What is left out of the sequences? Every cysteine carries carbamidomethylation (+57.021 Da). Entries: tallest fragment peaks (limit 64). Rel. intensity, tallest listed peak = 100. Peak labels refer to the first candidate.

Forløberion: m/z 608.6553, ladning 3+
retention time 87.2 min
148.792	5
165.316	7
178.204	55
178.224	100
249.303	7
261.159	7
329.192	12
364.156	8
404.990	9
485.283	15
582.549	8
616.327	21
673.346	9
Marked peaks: y3 329.192 | y5 485.283 | y6 616.327
Possible identities:
1. MSIK(gg)AYVSTLMGVPGR - possible, 60%
Neutral mass: 1822.944 Da

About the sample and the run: Organism: Homo sapiens. The peptides result from digestion with trypsin. Peptides were fragmented with HCD and the spectra were recorded on Orbitrap Fusion Lumos.